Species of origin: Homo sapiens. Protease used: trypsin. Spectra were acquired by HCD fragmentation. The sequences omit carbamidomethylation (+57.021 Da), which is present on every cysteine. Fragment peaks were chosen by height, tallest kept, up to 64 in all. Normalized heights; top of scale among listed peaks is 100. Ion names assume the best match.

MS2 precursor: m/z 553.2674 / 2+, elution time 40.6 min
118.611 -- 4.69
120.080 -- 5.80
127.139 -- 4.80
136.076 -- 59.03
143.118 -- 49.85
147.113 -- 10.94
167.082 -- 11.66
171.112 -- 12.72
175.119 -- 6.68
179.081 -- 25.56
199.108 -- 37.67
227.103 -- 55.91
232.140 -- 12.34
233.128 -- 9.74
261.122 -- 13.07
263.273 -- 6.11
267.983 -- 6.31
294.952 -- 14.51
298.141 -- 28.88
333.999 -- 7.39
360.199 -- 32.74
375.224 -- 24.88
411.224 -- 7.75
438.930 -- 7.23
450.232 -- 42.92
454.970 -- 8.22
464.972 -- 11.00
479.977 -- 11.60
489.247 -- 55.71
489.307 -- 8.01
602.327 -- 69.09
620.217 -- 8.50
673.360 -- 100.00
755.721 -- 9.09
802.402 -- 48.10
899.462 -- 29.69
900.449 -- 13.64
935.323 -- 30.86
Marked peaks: 673.360 (y6), 602.327 (y5), 136.076 (immonium Y), 227.103 (int(PE)), 489.247 (y4), 802.402 (y7), 450.232 (y8++), 199.108 (int(PE-CO)), 360.199 (y3), 899.462 (y8), 298.141 (int(PEA)), 179.081 (a1), 232.140 (y2), 411.224 (int(PEAL)), 175.119 (y1)
Candidate sequences:
* [+43.0058]-YPEALEQGR: 0.99
Calculated mass: 1104.5200 Da
Backbone bonds with an ion: 8 of 8
Observed mass: 1104.520 Da